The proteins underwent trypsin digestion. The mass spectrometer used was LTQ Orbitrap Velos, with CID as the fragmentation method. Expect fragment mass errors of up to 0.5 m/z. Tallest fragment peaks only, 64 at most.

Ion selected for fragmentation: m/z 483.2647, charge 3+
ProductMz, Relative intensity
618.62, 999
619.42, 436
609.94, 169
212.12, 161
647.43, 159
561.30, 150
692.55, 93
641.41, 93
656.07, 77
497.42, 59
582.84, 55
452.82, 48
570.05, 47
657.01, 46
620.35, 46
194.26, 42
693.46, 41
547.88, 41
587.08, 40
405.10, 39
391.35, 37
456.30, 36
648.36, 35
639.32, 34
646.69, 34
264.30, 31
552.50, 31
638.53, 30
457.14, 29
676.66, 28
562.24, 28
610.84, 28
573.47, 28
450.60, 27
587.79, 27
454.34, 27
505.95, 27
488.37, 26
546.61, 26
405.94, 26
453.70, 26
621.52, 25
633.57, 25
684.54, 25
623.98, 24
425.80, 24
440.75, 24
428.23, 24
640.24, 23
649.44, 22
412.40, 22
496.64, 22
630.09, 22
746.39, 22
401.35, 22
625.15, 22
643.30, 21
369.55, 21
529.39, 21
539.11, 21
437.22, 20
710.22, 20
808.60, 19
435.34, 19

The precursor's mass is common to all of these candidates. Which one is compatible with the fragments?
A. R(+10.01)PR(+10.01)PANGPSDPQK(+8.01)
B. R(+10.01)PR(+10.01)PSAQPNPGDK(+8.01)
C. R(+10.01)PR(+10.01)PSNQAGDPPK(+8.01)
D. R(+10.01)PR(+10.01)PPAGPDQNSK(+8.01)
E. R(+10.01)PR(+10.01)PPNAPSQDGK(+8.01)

E, i.e. R(+10.01)PR(+10.01)PPNAPSQDGK(+8.01). Series b and y, matched ions: 5 for A, 5 for B, 3 for C, 6 for D and 14 for E.

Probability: 0.99
Peak assignments:
* 212.12 = y2
* 561.30 = b10²⁺
* 609.94 = b11-H2O²⁺
* 618.62 = b11²⁺
* 639.32 = y6
* 641.41 = y12²⁺
* 647.43 = b12²⁺
* 710.22 = y7